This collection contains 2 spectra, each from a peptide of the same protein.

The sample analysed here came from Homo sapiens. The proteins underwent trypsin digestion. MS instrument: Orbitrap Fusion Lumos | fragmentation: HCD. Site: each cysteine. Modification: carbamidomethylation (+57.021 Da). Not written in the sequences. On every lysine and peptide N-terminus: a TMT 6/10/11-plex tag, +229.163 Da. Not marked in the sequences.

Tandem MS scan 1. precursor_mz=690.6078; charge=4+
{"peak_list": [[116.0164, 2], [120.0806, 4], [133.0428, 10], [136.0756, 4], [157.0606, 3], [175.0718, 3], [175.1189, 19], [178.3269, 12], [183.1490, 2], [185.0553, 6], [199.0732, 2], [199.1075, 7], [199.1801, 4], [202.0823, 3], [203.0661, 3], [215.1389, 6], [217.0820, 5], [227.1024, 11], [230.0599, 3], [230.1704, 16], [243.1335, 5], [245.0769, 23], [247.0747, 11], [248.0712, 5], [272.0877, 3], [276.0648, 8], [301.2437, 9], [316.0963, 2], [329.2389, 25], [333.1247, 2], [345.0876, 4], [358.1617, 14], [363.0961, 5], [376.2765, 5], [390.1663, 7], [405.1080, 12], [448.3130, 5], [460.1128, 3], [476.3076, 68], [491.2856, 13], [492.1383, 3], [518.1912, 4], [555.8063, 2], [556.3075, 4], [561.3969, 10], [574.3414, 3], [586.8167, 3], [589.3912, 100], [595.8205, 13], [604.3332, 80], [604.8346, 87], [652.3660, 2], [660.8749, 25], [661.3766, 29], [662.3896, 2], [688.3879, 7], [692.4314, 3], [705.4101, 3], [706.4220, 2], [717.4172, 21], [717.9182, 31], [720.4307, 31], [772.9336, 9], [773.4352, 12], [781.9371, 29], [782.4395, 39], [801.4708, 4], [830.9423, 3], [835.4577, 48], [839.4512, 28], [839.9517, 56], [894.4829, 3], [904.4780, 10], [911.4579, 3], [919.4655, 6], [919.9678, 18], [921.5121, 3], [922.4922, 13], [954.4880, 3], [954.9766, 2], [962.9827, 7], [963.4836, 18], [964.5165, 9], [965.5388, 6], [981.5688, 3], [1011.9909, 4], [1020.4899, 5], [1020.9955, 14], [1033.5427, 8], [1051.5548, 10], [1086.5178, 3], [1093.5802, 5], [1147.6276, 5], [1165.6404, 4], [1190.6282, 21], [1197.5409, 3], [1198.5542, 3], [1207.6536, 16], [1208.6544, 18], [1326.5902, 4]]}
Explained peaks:
  705.4101 y6
  981.5688 y8
  491.2856 y8²⁺
  555.8063 y9²⁺
  1207.6536 y10
  604.3332 y10²⁺
  660.8749 y11²⁺
  717.4172 y12²⁺
  781.9371 y13²⁺
  839.4512 y14²⁺
  919.4655 y15²⁺
  962.9827 y16²⁺
  1020.4899 y17²⁺
  329.2389 b1
  476.3076 b2
  589.3912 b3
  720.4307 b4
  835.4577 b5
  922.4922 b6
  1197.5409 b8
  1326.5902 b9
  574.3414 y5-NH3
  688.3879 y6-NH3
  801.4708 y7-NH3
  964.5165 y8-NH3
  1093.5802 y9-NH3
  1190.6282 y10-NH3
  595.8205 y10-NH3²⁺
  652.3660 y11-NH3²⁺
  772.9336 y13-H2O²⁺
  773.4352 y13-NH3²⁺
  830.9423 y14-NH3²⁺
  954.4880 y16-NH3²⁺
  1011.9909 y17-NH3²⁺
  904.4780 b6-H2O
  301.2437 a1
  448.3130 a2
  561.3969 a3
  175.0718 internal DS-CO
  185.0553 internal DS-H2O
  199.1075 internal PE-CO
  203.0661 internal DS
  215.1389 internal EL-CO
  217.0820 internal DE-CO
  227.1024 internal PE
  230.0599 internal SC-H2O
  243.1335 internal EL
  245.0769 internal DE
  247.0747 internal MD
  248.0712 internal SC
  276.0648 internal CD
  345.0876 internal DSC-H2O
  358.1617 internal DEL
  363.0961 internal DSC
  390.1663 internal PEY
  405.1080 internal CDE
  492.1383 internal SCDE
  518.1912 internal CDEL
  120.0806 immonium F
  133.0428 immonium C(cam)
  136.0756 immonium Y
  230.1704 tag ion
  604.8346 y10²⁺ 13C
  661.3766 y11²⁺ 13C
  717.9182 y12²⁺ 13C
  782.4395 y13²⁺ 13C
  1198.5542 b8 13C
  1208.6544 y10 13C
Proposed sequence: VFIMDSCDELIPEYLNFIRGV
Assignment confidence: high

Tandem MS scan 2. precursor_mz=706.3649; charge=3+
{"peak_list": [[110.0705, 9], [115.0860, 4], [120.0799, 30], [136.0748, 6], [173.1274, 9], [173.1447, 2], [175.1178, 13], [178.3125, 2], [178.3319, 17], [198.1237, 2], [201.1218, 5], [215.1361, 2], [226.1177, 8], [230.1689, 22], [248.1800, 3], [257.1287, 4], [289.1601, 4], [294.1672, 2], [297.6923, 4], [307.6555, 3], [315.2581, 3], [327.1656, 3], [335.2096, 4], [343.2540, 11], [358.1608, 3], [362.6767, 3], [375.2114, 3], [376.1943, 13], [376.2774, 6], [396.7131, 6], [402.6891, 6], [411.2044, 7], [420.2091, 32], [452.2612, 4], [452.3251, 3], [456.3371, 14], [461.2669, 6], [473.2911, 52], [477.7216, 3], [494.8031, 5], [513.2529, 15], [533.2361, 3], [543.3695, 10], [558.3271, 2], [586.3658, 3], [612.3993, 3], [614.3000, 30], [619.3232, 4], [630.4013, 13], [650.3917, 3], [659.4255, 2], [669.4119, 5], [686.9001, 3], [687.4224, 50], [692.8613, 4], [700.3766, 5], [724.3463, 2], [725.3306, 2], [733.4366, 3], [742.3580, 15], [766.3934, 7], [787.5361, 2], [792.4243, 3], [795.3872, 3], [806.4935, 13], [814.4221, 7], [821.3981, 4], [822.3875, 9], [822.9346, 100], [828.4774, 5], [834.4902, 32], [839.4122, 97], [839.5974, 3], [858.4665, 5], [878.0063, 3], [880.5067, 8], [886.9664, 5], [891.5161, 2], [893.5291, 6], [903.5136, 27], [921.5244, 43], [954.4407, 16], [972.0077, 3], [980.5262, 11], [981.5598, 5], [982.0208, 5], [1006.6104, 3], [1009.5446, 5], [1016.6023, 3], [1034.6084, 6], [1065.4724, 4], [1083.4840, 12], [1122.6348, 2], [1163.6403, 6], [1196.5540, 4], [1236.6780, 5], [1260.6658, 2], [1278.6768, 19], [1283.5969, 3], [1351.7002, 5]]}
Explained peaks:
  175.1178 y1
  289.1601 y2
  376.1943 y3
  513.2529 y4
  257.1287 y4²⁺
  614.3000 y5
  307.6555 y5²⁺
  742.3580 y6
  839.4122 y7
  420.2091 y7²⁺
  954.4407 y8
  477.7216 y8²⁺
  1083.4840 y9
  1196.5540 y10
  1283.5969 y11
  343.2540 b1
  456.3371 b2
  543.3695 b3
  630.4013 b4
  687.4224 b5
  834.4902 b6
  921.5244 b7
  1034.6084 b8
  1163.6403 b9
  1278.6768 b10
  724.3463 y6-H2O
  725.3306 y6-NH3
  362.6767 y6-H2O²⁺
  821.3981 y7-H2O
  822.3875 y7-NH3
  411.2044 y7-H2O²⁺
  1065.4724 y9-H2O
  533.2361 y9-H2O²⁺
  669.4119 b5-H2O
  903.5136 b7-H2O
  1016.6023 b8-H2O
  1260.6658 b10-H2O
  315.2581 a1
  659.4255 a5
  806.4935 a6
  893.5291 a7
  1006.6104 a8
  173.1274 internal LS-CO
  198.1237 internal PQ-CO
  201.1218 internal LS
  226.1177 internal PQ
  327.1656 internal PQT
  358.1608 internal LED
  110.0705 immonium H
  120.0799 immonium F
  230.1689 tag ion
Proposed sequence: LLSSGFSLEDPQTHSNR
Assignment confidence: very high

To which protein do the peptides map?
Heat shock protein HSP 90-beta (HSP90AB1, P08238).

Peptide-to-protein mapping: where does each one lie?
VFIMDSCDELIPEYLNFIRGV (360-380), LLSSGFSLEDPQTHSNR (663-679).

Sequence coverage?
The coverage comes to 38 of 724 residues, or 5%.